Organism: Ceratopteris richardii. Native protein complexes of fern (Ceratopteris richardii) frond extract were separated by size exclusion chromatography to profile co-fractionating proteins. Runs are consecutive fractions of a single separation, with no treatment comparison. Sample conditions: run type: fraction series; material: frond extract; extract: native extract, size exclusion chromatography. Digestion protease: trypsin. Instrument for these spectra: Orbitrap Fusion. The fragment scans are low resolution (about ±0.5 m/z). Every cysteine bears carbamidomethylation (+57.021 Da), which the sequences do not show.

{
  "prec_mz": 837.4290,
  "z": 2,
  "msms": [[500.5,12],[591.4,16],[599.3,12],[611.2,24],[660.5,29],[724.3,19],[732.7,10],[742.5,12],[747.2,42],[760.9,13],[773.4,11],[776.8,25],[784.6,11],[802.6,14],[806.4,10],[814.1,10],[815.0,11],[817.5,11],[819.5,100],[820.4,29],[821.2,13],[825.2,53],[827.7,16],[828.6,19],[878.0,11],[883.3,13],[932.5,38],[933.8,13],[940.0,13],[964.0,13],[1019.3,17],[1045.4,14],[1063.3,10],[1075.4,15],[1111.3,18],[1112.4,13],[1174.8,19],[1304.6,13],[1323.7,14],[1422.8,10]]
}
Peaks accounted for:
  819.5 y(7)
  932.5 y(8)
  820.4 y(7) isotope
  828.6 precursor-18(2+)
  1174.8 y(10)
  591.4 y(5)
  742.5 b(6)
  1422.8 b(12)-18
Proposed sequence: EQIEEILDLLEDSK
Est. probability: 90%
Modified residues: none | Elemental formula: C72H120N16O29 | Calculated mass: 1672.8407 Da | Mass error: +1.6 ppm | Share of listed intensity explained: 32% | Backbone bonds with an ion: 4 of 13 | Source protein: GOLD domain-containing protein (KP509_14G036100, A0A8T2TAZ2) | Organism: Ceratopteris richardii | Residues whose order the peaks leave open: E1-E4, E5-I6, D8-L9, L10-K14